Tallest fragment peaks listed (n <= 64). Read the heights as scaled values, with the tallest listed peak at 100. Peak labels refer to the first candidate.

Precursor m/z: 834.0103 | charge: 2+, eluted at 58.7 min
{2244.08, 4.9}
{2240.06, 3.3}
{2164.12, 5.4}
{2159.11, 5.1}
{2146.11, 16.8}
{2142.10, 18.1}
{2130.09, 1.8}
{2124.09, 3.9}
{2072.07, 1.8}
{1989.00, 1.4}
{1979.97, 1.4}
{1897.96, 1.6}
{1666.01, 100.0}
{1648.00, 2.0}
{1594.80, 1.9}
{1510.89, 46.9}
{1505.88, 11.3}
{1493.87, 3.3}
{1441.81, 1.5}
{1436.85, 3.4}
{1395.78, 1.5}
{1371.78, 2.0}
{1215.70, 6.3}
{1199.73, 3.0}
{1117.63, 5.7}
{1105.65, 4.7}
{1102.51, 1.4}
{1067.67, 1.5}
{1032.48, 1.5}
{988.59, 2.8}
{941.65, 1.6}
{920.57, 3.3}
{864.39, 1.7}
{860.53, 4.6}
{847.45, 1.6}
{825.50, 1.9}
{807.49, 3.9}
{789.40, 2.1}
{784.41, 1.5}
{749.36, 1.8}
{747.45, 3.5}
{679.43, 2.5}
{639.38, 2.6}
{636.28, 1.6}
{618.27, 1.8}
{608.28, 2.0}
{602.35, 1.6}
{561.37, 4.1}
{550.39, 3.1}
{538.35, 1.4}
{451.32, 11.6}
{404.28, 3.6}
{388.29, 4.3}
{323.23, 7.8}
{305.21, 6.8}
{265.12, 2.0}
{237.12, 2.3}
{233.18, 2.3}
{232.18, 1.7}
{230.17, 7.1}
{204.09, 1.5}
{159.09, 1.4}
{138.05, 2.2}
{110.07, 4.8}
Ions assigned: 451.32 y1 +K(+304.21) | 550.39 y2 +V | 679.43 y3 +E | 807.49 y4 +Q | 920.57 y5 +L | 561.37 b2 +K(+304.21)Q | 747.45 b3 +W | 860.53 b4 +L | 988.59 b5 +Q | 1117.63 b6 +E | 825.50 precursor-NH3++ | 159.09 W immonium | 305.21 cleaved tag
Leading candidate: K(+304.21)QWLQEVK(+304.21)
Est. probability: 0.85
Mods: a TMTpro tag on K1 and a TMTpro tag on K8
Formula: C65[13C]14H129N15[15N]4O19
Theoretical neutral mass: 1666.0063 Da
Cleavages seen: 6 of 7
Observed mass: 1666.006 Da
Order taken from the database: K1-Q2

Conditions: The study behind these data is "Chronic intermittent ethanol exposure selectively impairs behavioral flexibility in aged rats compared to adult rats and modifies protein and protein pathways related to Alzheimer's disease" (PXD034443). The sample analysed here came from Rattus norvegicus. Sample conditions: material: hippocampus; time: young adult (8 weeks old at start); tmt mix: ethanol gavage and water gavage rats; fraction: 8. Proteins were cut into peptides with trypsin. MS used: Q Exactive HF.